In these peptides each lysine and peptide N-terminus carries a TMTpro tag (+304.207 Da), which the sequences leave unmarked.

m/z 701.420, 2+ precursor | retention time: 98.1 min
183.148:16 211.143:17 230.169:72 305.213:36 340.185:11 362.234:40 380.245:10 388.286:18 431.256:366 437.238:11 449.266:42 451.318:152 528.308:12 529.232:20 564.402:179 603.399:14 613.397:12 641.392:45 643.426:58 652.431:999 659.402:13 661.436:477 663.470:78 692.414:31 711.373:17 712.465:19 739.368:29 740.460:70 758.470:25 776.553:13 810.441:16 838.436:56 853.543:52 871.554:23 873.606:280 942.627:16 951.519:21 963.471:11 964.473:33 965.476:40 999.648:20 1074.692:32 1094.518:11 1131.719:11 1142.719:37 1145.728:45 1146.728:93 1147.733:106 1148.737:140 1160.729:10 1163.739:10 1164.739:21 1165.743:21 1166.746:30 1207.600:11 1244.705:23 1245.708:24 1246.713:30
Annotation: 451.318: y1 | 564.402: y2 | 663.470: y3 | 776.553: y4 | 873.606: y5 | 362.234: b1 | 529.232: b2 | 739.368: b4 | 838.436: b5 | 951.519: b6 | 942.627: y6-H3PO4 | 431.256: b2-H3PO4 | 528.308: b3-H3PO4 | 641.392: b4-H3PO4 | 740.460: b5-H3PO4 | 853.543: b6-H3PO4 | 711.373: a4 | 810.441: a5 | 652.431: precursor-H3PO4++ | 692.414: precursor-H2O++ | 183.148: internal PL-CO | 211.143: internal PL | 305.213: tag ion
Sequence: GS[Phospho]PLVLK
Certainty: 0.99
Modified residues: phosphorylation on S2; Elemental formula: C49[13C]14H111N10[15N]4O18P; Cleavages seen: 6 of 6; Precursor neutral mass: 1400.825 Da; Order taken from the database: none

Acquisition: Enzyme used for proteolysis: trypsin. The fragments were produced by HCD.